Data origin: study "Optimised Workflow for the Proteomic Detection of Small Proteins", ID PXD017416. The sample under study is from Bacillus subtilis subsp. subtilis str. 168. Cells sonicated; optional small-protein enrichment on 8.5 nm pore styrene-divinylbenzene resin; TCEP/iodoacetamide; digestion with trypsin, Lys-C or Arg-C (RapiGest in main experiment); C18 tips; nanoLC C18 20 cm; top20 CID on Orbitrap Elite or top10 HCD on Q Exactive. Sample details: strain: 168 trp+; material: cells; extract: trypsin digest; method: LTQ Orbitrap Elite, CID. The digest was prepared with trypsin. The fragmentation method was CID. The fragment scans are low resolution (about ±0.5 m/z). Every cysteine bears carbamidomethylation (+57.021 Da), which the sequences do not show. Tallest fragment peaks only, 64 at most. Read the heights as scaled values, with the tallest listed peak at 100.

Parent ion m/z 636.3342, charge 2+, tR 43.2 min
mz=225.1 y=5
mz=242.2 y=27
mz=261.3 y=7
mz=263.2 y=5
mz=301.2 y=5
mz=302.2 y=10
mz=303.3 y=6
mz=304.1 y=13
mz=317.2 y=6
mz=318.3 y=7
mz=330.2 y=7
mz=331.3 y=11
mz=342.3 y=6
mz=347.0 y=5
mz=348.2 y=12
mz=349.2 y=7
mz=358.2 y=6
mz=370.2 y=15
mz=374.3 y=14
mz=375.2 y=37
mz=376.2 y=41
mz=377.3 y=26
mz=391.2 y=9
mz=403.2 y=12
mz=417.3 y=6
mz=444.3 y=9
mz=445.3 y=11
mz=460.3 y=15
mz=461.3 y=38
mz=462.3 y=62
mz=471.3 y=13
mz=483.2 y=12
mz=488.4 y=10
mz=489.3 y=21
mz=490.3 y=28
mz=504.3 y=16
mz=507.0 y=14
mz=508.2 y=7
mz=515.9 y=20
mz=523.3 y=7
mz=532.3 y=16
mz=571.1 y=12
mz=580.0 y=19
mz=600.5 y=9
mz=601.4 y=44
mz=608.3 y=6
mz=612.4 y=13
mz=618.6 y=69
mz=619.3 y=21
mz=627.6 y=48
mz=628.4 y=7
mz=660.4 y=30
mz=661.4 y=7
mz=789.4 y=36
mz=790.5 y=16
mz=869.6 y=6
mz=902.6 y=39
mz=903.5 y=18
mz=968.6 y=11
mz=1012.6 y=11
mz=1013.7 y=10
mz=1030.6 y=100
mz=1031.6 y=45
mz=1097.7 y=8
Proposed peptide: IQQLEQEVER (prob. 99%)
Modified residues: none | Formula: C53H90N16O20 | Monoisotopic mass: 1270.6517 Da | Precursor error: +1.7 ppm | Share of listed intensity explained: 44% | Stretches of unproven order: none
Ions assigned:
225.1,b2-NH3
242.2,b2
304.1,y2
342.3,a3
370.2,b3
403.2,y3
483.2,b4
515.9,y8 2+
532.3,y4
580.0,y9 2+
612.4,b5
627.6,prec-H2O 2+
660.4,y5
661.4,y5 isotope
789.4,y6
790.5,y6 isotope
869.6,b7
902.6,y7
903.5,y7 isotope
968.6,b8
1030.6,y8
1031.6,y8 isotope
1097.7,b9